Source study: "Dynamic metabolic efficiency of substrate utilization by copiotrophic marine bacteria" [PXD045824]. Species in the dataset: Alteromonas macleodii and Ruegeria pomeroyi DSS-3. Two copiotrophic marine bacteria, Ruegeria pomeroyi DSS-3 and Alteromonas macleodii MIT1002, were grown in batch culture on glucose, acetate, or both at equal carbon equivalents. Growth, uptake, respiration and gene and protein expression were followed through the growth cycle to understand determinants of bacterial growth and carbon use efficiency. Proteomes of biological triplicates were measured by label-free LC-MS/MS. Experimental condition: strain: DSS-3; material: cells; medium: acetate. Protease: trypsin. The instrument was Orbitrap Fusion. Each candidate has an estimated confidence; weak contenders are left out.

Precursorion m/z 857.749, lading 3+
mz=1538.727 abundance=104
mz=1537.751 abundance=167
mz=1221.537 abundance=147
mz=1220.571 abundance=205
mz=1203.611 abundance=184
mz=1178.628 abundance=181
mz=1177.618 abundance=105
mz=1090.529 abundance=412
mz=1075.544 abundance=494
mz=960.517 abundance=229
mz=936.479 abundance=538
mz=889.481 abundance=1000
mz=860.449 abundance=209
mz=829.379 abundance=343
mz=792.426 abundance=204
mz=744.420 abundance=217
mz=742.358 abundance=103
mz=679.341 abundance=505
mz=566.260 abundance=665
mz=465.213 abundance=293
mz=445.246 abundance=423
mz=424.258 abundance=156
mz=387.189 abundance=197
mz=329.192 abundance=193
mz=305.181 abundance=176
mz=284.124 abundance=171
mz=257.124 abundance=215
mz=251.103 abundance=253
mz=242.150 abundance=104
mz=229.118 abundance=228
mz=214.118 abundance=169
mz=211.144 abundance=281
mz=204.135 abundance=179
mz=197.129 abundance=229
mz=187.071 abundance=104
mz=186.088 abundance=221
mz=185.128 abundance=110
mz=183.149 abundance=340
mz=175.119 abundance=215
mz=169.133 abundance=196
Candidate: IASEVMQQAFDYLDAPIITC(cam)TGK
Conf.: 0.99
Runners-up: none
PTMs: carbamidomethylation on C20
Molecular formula: C113H179N27O37S2
Theoretical neutral mass: 2570.2397 Da
Bond coverage: 11 of 22
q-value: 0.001
Protein match: Pyruvate dehydrogenase E1 component subunit beta (pdhB, Q5LR88)
Residues: 406-428
Protein's organism: Ruegeria pomeroyi
Precursor neutral mass: 2570.225 Da
Peptide ends: one end was not made by the enzyme
Order taken from the database: I1-A2, S3-D11, Y12-L13, G22-K23
Fragment ions:
mz=1538.727 abundance=104 ion=?
mz=1537.751 abundance=167 ion=?
mz=1221.537 abundance=147 ion=?
mz=1220.571 abundance=205 ion=b11
mz=1203.611 abundance=184 ion=?
mz=1178.628 abundance=181 ion=?
mz=1177.618 abundance=105 ion=?
mz=1090.529 abundance=412 ion=?
mz=1075.544 abundance=494 ion=y10
mz=960.517 abundance=229 ion=y9
mz=936.479 abundance=538 ion=?
mz=889.481 abundance=1000 ion=y8
mz=860.449 abundance=209 ion=?
mz=829.379 abundance=343 ion=?
mz=792.426 abundance=204 ion=y7
mz=744.420 abundance=217 ion=?
mz=742.358 abundance=103 ion=?
mz=679.341 abundance=505 ion=y6
mz=566.260 abundance=665 ion=y5
mz=465.213 abundance=293 ion=y4
mz=445.246 abundance=423 ion=y8++
mz=424.258 abundance=156 ion=?
mz=387.189 abundance=197 ion=int(ASEV)
mz=329.192 abundance=193 ion=?
mz=305.181 abundance=176 ion=y3
mz=284.124 abundance=171 ion=int(DAP)
mz=257.124 abundance=215 ion=int(QQ)
mz=251.103 abundance=253 ion=?
mz=242.150 abundance=104 ion=?
mz=229.118 abundance=228 ion=int(EV)
mz=214.118 abundance=169 ion=?
mz=211.144 abundance=281 ion=int(PI)
mz=204.135 abundance=179 ion=y2
mz=197.129 abundance=229 ion=?
mz=187.071 abundance=104 ion=int(DA)
mz=186.088 abundance=221 ion=?
mz=185.128 abundance=110 ion=b2
mz=183.149 abundance=340 ion=int(PI-CO)
mz=175.119 abundance=215 ion=?
mz=169.133 abundance=196 ion=?